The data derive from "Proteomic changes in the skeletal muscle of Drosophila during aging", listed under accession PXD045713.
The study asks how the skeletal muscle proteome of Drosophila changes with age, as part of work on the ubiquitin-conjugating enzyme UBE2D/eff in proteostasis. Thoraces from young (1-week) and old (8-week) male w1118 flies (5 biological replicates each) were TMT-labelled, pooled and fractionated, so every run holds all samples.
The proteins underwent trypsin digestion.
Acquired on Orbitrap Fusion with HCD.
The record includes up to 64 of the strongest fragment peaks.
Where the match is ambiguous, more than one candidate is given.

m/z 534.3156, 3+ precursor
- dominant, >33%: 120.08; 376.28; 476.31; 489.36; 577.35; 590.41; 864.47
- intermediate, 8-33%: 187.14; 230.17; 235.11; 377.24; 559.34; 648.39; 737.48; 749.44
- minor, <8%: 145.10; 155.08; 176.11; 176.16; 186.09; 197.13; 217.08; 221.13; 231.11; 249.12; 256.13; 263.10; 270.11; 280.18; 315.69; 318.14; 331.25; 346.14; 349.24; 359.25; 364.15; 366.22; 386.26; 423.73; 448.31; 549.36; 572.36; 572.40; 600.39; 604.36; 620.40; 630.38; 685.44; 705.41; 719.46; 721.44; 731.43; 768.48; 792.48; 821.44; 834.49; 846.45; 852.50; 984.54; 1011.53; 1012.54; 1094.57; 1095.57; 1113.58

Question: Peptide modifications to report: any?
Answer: Yes, a TMT 6/10/11-plex tag on the N-terminus and a TMT 6/10/11-plex tag on K10.

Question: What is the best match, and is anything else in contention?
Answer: [TMT6plex]-FVTATDFTLK[TMT6plex] (very high, 99%)

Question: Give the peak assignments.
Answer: 376.28 y1; 489.36 y2; 590.41 y3; 737.48 y4; 852.50 y5; 377.24 b1; 476.31 b2; 577.35 b3; 648.39 b4; 749.44 b5; 864.47 b6; 1011.53 b7; 359.25 y1-NH3; 572.40 y3-H2O; 719.46 y4-H2O; 834.49 y5-H2O; 559.34 b3-H2O; 630.38 b4-H2O; 731.43 b5-H2O; 846.45 b6-H2O; 1094.57 b8-H2O; 349.24 a1; 448.31 a2; 549.36 a3; 620.40 a4; 721.44 a5; 217.08 int TD; 221.13 int FT-CO; 231.11 int FT-H2O; 235.11 int DF-CO; 249.12 int FT; 263.10 int DF; 346.14 int TDF-H2O; 364.15 int TDF; 120.08 F immonium; 230.17 whole tag; 1012.54 b7 iso1; 1095.57 b8-H2O iso1

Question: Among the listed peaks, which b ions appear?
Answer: b1, b2, b3, b4, b5, b6 and b7.